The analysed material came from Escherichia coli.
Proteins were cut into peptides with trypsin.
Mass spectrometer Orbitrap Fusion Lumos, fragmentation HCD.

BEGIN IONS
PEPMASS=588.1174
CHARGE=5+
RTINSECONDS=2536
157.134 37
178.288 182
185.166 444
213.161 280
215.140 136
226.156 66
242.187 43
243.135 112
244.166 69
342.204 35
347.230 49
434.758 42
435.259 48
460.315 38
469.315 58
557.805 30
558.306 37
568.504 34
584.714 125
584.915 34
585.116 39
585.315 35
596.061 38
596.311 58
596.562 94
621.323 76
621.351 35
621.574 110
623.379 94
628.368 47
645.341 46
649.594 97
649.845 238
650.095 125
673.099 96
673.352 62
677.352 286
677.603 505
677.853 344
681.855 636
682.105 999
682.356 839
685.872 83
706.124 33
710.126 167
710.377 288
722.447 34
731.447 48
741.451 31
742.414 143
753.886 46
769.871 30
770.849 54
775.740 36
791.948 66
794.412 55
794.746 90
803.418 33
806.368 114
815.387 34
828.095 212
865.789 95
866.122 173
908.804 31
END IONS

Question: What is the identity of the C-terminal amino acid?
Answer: K (lysine).

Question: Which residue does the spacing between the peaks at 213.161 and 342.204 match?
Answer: gap=129.043; residue=glutamate (E); residue mass=129.043

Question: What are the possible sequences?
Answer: VLEITGPHSYEQVLEHVHHYVPKPK, almost certain

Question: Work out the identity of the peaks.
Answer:
a2 185.166
b2 213.161
y2-H2O 226.156
y2 244.166
b3 342.204
y7^2 434.758
y4 469.315
precursor-NH3^5 584.714
precursor-NH3^5 M+1 584.915
precursor-NH3^5 M+2 585.116
precursor-NH3^5 M+3 585.315
y10^2 621.351
y11-NH3^2 677.352
y11-NH3^2 M+1 677.853
y11^2 685.872
y6 731.447
y12^2 742.414
y13^2 791.948
y20^3 794.412
y20^3 M+1 794.746
y21^3 828.095
y22^3 865.789
y22^3 M+1 866.122
y23^3 908.804